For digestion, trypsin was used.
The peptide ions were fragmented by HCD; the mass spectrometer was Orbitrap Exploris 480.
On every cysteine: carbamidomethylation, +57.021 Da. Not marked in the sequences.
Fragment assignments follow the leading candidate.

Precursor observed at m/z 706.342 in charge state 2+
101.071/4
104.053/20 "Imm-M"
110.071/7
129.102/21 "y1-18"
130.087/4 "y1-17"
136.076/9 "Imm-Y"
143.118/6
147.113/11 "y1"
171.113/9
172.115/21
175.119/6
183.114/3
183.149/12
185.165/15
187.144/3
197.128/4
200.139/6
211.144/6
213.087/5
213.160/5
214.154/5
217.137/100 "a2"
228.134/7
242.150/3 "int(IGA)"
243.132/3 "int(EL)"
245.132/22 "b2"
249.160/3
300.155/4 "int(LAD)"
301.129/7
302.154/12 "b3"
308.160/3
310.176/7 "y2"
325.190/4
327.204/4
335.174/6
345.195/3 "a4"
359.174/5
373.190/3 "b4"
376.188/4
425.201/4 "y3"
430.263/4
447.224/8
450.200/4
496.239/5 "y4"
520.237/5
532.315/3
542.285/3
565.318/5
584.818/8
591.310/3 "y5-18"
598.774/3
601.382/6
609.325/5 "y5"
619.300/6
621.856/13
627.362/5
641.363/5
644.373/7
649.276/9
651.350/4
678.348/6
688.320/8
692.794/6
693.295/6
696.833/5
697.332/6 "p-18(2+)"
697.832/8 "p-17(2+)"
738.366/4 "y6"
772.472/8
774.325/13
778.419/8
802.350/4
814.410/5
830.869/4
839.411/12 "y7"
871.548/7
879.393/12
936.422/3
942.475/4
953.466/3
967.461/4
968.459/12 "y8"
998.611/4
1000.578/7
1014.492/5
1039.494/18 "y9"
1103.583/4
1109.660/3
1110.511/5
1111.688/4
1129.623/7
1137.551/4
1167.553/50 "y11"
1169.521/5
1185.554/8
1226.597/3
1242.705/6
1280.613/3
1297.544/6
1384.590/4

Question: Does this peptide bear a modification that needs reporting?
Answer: No, there is none to report.

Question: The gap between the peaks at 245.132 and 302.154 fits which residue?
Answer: The residue mass of glycine (G) is 57.021, which matches the gap of 57.022.

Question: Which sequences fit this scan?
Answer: MIGAAETELADYK
Certainty: 99%
Runners-up: none found
Further peaks fit a co-eluting peptide: AVLEEVKGRADLL/2 at m/z 706.91, with b2 171.11, b5 542.29, y6 644.37, y7 772.47, y9 1000.58, y10 1129.62, y11 1242.71